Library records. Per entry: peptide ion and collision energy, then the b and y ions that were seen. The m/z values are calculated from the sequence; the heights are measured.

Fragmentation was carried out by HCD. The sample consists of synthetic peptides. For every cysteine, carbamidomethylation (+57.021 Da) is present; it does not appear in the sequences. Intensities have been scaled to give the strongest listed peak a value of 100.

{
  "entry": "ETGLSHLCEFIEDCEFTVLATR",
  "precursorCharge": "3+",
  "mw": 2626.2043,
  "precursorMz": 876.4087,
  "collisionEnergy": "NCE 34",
  "ions": [[175.119,24,"y1"],[231.098,5,"b2"],[276.167,15,"y2"],[288.119,3,"b3"],[347.204,45,"y3"],[460.288,59,"y4"],[514.229,7,"b9^2"],[559.356,44,"y5"],[587.763,5,"b10^2"],[625.294,14,"b6"],[660.404,76,"y6"],[738.378,19,"b7"],[807.472,100,"y7"],[898.409,19,"b8"],[936.515,48,"y8"],[945.424,4,"y15^2"],[1027.451,42,"b9"],[1096.546,44,"y9"],[1174.520,62,"b10"],[1176.530,7,"b20^2"],[1211.573,55,"y10"],[1287.604,27,"b11"],[1340.615,56,"y11"],[1416.646,9,"b12"],[1453.699,9,"y12"],[1531.673,9,"b13"]]
}

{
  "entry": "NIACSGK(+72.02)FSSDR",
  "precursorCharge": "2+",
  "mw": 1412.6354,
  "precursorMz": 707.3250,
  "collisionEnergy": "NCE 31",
  "ions": [[175.119,29,"y1"],[228.134,100,"b2"],[290.146,4,"y2"],[299.171,44,"b3"],[377.178,9,"y3"],[406.201,2,"y6^2"],[434.712,1,"y7^2"],[464.210,29,"y4"],[478.228,2,"y8^2"],[546.234,1,"b5"],[603.255,1,"b6"],[611.278,36,"y5"],[811.394,7,"y6"],[868.416,34,"y7"],[950.440,1,"b8"],[955.448,67,"y8"],[1037.472,1,"b9"]]
}

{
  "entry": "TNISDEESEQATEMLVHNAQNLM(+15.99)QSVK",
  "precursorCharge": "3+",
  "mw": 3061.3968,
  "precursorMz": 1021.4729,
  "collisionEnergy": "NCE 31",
  "ions": [[147.113,31,"y1"],[216.098,100,"b2"],[246.181,1,"y2"],[329.182,19,"b3"],[333.213,1,"y3"],[361.199,3,"y6^2"],[416.214,11,"b4"],[461.272,3,"y4"],[531.241,6,"b5"],[660.284,18,"b6"],[692.854,3,"y12^2"],[789.326,1,"b7"],[814.916,1,"y14^2"],[879.437,4,"y15^2"],[963.493,1,"y8"],[965.480,9,"y17^2"],[1005.401,30,"b9"],[1014.944,1,"b18^2"],[1029.509,5,"y18^2"],[1034.530,3,"y9"],[1137.546,12,"y20^2"],[1148.573,9,"y10"],[1202.068,3,"y21^2"],[1266.589,5,"y22^2"],[1285.632,6,"y11"],[1324.102,3,"y23^2"],[1367.618,23,"y24^2"],[1678.711,1,"b15"]]
}

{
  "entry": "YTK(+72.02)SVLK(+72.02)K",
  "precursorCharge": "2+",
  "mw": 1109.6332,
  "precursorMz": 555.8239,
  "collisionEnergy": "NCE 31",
  "ions": [[147.113,61,"y1"],[265.118,25,"b2"],[347.229,59,"y2"],[423.768,35,"y6^2"],[460.313,36,"y3"],[465.234,5,"b3"],[474.292,22,"y7^2"],[552.266,7,"b4"],[559.381,23,"y4"],[646.413,100,"y5"],[651.335,2,"b5"],[764.419,3,"b6"],[846.529,75,"y6"],[947.577,36,"y7"],[964.535,1,"b7"]]
}

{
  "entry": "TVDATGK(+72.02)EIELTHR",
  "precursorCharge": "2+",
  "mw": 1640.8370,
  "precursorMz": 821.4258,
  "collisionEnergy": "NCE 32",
  "ions": [[175.119,78,"y1"],[201.123,56,"b2"],[316.150,61,"b3"],[413.226,33,"y3"],[488.235,21,"b5"],[526.310,57,"y4"],[577.812,7,"y9^2"],[628.336,8,"y10^2"],[655.352,72,"y5"],[663.854,10,"y11^2"],[721.368,6,"y12^2"],[745.373,1,"b7"],[768.436,45,"y6"],[874.415,5,"b8"],[897.479,39,"y7"],[987.499,1,"b9"],[1097.595,19,"y8"],[1154.616,100,"y9"],[1255.664,43,"y10"],[1326.701,11,"y11"],[1441.728,17,"y12"]]
}

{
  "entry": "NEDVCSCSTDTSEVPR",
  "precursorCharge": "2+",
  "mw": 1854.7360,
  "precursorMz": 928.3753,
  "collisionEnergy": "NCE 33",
  "ions": [[175.119,16,"y1"],[244.093,78,"b2"],[272.172,72,"y2"],[359.120,100,"b3"],[371.240,25,"y3"],[458.188,21,"b4"],[500.283,7,"y4"],[587.315,15,"y5"],[618.219,4,"b5"],[688.362,45,"y6"],[699.785,1,"y12^2"],[705.251,2,"b6"],[803.389,21,"y7"],[904.437,20,"y8"],[991.469,45,"y9"],[1151.500,39,"y10"],[1238.532,78,"y11"],[1398.562,86,"y12"],[1497.631,15,"y13"],[1612.658,12,"y14"]]
}

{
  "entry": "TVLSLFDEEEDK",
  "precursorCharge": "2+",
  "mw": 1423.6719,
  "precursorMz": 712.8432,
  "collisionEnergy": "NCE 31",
  "ions": [[147.113,7,"y1"],[201.123,100,"b2"],[262.140,20,"y2"],[314.207,21,"b3"],[391.182,9,"y3"],[401.239,21,"b4"],[520.225,13,"y4"],[649.268,5,"y5"],[661.392,2,"b6"],[662.319,11,"y11^2"],[764.294,25,"y6"],[776.419,11,"b7"],[905.461,17,"b8"],[911.363,7,"y7"],[1024.447,10,"y8"],[1111.479,20,"y9"]]
}